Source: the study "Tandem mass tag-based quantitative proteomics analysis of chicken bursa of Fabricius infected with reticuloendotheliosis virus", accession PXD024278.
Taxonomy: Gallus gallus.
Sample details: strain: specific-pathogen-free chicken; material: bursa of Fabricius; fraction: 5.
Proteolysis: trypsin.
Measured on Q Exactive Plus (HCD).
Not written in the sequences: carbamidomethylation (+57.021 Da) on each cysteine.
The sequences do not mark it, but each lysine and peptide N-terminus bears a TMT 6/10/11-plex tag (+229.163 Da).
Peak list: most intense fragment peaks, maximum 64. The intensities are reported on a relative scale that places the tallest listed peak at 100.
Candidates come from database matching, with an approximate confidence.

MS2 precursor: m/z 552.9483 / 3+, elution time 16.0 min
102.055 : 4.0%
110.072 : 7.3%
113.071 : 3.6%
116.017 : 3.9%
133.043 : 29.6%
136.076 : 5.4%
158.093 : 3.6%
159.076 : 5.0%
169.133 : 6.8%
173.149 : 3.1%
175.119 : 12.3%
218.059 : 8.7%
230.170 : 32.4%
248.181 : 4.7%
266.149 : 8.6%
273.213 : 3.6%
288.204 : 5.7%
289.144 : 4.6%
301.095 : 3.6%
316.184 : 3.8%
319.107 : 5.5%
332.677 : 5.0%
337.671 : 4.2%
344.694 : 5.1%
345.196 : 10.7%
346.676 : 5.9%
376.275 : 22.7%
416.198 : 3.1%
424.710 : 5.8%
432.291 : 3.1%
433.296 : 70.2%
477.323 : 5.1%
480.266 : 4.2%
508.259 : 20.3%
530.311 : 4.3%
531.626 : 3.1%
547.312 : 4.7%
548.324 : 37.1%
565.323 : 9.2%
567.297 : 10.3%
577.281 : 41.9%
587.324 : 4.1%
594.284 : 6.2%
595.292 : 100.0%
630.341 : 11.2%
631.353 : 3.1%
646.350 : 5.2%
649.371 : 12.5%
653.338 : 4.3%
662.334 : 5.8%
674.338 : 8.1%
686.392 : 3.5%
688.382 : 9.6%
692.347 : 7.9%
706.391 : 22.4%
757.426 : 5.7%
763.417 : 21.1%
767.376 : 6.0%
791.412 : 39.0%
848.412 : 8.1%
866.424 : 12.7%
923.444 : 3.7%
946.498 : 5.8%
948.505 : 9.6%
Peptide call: DYSPVCGTDGK
Match confidence: 99%
Lower-ranked matches: -
Calculated mass: 1655.8231 Da
Error: +0.0 ppm
Intensity explained: 76%
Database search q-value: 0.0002
Neutral mass: 1655.823 Da
Residues whose order the peaks leave open: none
Peak identities: 133.043 -> imm C(cam) | 136.076 -> imm Y | 159.076 -> internal-GT | 218.059 -> internal-CG | 230.170 -> intact tag | 266.149 -> y3-NH3++ | 301.095 -> internal-CGT-H2O | 316.184 -> y4-H2O++ | 319.107 -> internal-CGT | 344.694 -> y5-H2O++ | 345.196 -> b1 | 376.275 -> y1 | 424.710 -> y6-H2O++ | 433.296 -> y2 | 480.266 -> a2 | 508.259 -> b2 | 530.311 -> y3-H2O | 548.324 -> y3 | 567.297 -> a3 | 577.281 -> b3-H2O | 595.292 -> b3 | 649.371 -> y4 | 674.338 -> b4-H2O | 688.382 -> y5-H2O | 692.347 -> b4 | 706.391 -> y5 | 763.417 -> a5 | 791.412 -> b5 | 848.412 -> y6-H2O | 866.424 -> y6